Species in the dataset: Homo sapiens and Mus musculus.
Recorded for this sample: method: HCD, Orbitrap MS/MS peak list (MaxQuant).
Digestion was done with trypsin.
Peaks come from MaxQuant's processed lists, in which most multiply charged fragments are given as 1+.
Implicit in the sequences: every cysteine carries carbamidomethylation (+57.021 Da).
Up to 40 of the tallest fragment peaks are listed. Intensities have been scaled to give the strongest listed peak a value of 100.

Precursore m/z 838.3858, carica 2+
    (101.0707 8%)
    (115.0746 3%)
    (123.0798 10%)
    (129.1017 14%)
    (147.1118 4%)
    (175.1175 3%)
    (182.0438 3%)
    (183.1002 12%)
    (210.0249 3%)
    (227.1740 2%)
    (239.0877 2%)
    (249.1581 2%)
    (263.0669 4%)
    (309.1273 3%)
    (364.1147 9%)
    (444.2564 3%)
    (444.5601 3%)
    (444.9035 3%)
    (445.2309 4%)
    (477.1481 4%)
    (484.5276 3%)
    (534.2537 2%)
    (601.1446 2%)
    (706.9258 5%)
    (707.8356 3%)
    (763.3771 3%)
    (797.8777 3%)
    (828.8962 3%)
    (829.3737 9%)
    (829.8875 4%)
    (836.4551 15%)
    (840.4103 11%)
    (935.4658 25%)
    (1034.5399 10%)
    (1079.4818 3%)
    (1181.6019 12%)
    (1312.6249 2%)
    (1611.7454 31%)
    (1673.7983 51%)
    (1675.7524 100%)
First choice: DM[+15.9949]TMFVTASKDNTAK
Estimated probability: 0.90
Competing matches: n/a
Chemical formula: C69H114N18O26S2 | Share of listed intensity explained: 48% | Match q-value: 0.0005 | Observed mass: 1674.757 Da | Residues the ladder does not order: D1-M2, T7-A14
Assignments: 1675.7524 (precursor); 935.4658 (y9); 129.1017 (y1-18); 1181.6019 (y11); 1034.5399 (y10); 364.1147 (b3); 829.3737 (precursor-18^2); 263.0669 (b2); 147.1118 (y1); 477.1481 (b4-18)